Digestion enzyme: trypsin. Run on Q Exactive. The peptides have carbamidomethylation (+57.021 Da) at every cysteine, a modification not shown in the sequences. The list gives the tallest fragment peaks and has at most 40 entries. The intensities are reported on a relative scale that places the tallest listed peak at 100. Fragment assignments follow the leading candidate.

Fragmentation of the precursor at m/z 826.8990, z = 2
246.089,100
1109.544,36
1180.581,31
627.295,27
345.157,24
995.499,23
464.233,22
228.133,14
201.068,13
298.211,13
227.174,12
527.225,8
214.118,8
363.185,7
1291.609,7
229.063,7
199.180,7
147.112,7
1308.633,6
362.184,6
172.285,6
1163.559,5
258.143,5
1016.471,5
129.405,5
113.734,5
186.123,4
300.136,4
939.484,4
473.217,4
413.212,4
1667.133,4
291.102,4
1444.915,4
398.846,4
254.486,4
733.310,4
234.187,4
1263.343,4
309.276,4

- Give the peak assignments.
  147.112: y(1); 186.123: NV-CO internal; 214.118: NV internal; 228.133: VQ internal; 229.063: b(2)-NH3; 246.089: b(2); 258.143: y(2)-H2O; 345.157: b(3); 363.185: y(3); 413.212: NVQA internal; 464.233: y(4); 473.217: b(4); 527.225: b(5)-NH3; 627.295: y(5); 995.499: y(9); 1109.544: y(10); 1163.559: y(11)-NH3; 1180.581: y(11); 1291.609: y(12)-NH3; 1308.633: y(12)

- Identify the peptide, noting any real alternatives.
  MNVQANGPTLYTSEK - 0.99

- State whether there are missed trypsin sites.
  The peptide contains none.